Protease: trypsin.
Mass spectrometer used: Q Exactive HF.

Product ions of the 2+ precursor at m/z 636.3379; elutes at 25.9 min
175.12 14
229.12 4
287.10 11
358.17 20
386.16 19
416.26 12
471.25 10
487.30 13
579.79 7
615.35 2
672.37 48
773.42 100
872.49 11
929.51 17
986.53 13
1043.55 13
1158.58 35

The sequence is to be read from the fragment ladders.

Precursor (2+) at m/z 636.3379: neutral mass 1270.661 Da.

y ladder, starting at 19.018 for water plus a proton, read from the C-terminus:
y1 175.12: +156.10 = R
y(n) 416.26: +241.14 = a gap (could be L/I + Q, in either order)
y(n) 487.30: +71.04 = A
y(n) 615.35: +128.05 = Q
y(n) 672.37: +57.02 = G
y(n) 773.42: +101.05 = T
y(n) 872.49: +99.07 = V
y(n) 929.51: +57.02 = G
y(n) 986.53: +57.02 = G
y(n) 1043.55: +57.02 = G
y(n) 1158.58: +115.03 = D
Beyond the last y ion, up to the whole peptide (MH+): 113.09 = L/I

These singly charged ions give only part of the sequence: LDGGGVTGQA[gap 241.14]R. I and L are not distinguished.

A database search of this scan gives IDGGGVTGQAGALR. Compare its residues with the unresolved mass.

241.14 = GAL (calculated 241.143)
Whole peptide: calculated 1270.663 Da, measured 1270.661.

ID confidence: almost certain, 99%
Fragment ions:
ion	m/z
y8	773.42
y7	672.37
y13	1158.58
int TGQA	358.17
y10	929.51
y1	175.12
y12	1043.55
y11	986.53
y5	487.30
y4	416.26
y9	872.49
int DGGG	287.10
y13²⁺	579.79
b2	229.12
y6	615.35